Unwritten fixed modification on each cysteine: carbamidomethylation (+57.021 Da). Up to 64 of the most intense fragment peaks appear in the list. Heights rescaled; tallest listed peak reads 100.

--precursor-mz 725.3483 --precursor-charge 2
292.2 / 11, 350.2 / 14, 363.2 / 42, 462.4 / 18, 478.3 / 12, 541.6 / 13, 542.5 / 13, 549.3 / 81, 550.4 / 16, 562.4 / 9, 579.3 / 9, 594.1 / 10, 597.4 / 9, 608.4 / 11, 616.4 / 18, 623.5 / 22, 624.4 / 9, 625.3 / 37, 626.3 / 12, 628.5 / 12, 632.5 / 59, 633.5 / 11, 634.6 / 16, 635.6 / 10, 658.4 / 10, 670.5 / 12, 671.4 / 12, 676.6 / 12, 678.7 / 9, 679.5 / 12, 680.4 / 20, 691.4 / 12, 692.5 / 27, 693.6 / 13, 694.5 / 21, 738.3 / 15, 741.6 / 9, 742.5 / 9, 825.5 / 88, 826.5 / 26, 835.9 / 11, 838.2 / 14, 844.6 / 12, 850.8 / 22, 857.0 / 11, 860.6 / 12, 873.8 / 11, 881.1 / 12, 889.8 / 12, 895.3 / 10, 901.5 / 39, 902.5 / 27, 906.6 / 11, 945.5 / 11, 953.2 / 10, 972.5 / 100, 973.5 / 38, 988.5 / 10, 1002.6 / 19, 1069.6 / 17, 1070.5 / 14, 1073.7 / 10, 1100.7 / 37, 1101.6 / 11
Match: DAYQFLYSVSEK, probability 0.99
Modified residues: none
Elemental formula: C67H96N14O22
Precursor mass error: -0.2 ppm
Matched intensity: 56%
Bonds covered: 8 of 11
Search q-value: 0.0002
Organism: Trypanosoma cruzi
Observed mass: 1448.682 Da
Order not shown by the fragments: D1-A2, S10-K12
Fragment matches:
292.2 / 11 unknown, 350.2 / 14 b3+, 363.2 / 42 y3+, 462.4 / 18 y4+, 478.3 / 12 b4+, 541.6 / 13 unknown, 542.5 / 13 unknown, 549.3 / 81 y5+, 550.4 / 16 y5+ isotope, 562.4 / 9 unknown, 579.3 / 9 unknown, 594.1 / 10 unknown, 597.4 / 9 a5+, 608.4 / 11 unknown, 616.4 / 18 unknown, 623.5 / 22 unknown, 624.4 / 9 unknown, 625.3 / 37 b5+, 626.3 / 12 b5+ isotope, 628.5 / 12 unknown, 632.5 / 59 y10++, 633.5 / 11 unknown, 634.6 / 16 unknown, 635.6 / 10 unknown, 658.4 / 10 unknown, 670.5 / 12 unknown, 671.4 / 12 unknown, 676.6 / 12 unknown, 678.7 / 9 unknown, 679.5 / 12 unknown, 680.4 / 20 unknown, 691.4 / 12 unknown, 692.5 / 27 unknown, 693.6 / 13 unknown, 694.5 / 21 unknown, 738.3 / 15 b6+, 741.6 / 9 unknown, 742.5 / 9 unknown, 825.5 / 88 y7+, 826.5 / 26 y7+ isotope, 835.9 / 11 unknown, 838.2 / 14 unknown, 844.6 / 12 unknown, 850.8 / 22 unknown, 857.0 / 11 unknown, 860.6 / 12 unknown, 873.8 / 11 unknown, 881.1 / 12 unknown, 889.8 / 12 unknown, 895.3 / 10 unknown, 901.5 / 39 b7+, 902.5 / 27 b7+ isotope, 906.6 / 11 unknown, 945.5 / 11 unknown, 953.2 / 10 unknown, 972.5 / 100 y8+, 973.5 / 38 y8+ isotope, 988.5 / 10 b8+, 1002.6 / 19 unknown, 1069.6 / 17 b9-H2O+, 1070.5 / 14 unknown, 1073.7 / 10 unknown, 1100.7 / 37 y9+, 1101.6 / 11 y9+ isotope

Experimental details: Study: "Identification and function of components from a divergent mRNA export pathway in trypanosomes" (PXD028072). Derived from Trypanosoma cruzi Dm28c. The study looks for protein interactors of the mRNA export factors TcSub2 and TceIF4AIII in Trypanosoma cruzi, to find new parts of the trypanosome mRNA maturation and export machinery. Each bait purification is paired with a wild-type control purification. Protease for the digest: trypsin. Instrument of acquisition: LTQ Orbitrap XL ETD. Fragments were measured at unit resolution, so match them within 0.5 m/z.